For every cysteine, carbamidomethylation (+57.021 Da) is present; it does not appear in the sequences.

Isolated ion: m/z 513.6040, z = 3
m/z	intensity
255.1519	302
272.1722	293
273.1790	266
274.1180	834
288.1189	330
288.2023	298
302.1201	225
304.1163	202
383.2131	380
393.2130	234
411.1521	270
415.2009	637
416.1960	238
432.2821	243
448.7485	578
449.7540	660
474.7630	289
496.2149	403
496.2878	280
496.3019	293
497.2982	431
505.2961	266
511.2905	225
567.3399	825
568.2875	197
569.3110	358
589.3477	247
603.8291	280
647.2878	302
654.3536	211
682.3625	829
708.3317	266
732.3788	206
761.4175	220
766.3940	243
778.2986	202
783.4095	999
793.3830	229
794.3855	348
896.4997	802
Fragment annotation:
y2 +LR 288.2023
y4 +HA 496.3019
y5 +A 567.3399
y6 +D 682.3625
y7 +T 783.4095
y8 +L 896.4997
y8^2 448.7485
y9^2 +L 505.2961
y7-NH3 766.3940
y9-H2O^2 496.2878
int. TDA 288.1189
int. IDW 415.2009
Leading candidate: DIDWLLTDAHALR
Confidence in the match: 0.99
Modifications: none; Chemical formula: C69H107N19O21; Precursor error: +0.8 ppm; Cleavages seen: 7 of 12; Species: Caulobacter vibrioides

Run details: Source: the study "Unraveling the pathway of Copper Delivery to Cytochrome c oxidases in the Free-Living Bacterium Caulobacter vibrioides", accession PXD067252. Sampled organism(s): Caulobacter vibrioides NA1000. Experimental condition: strain: NA1000; material: whole cells. For digestion, trypsin was used. Which instrument? timsTOF Pro.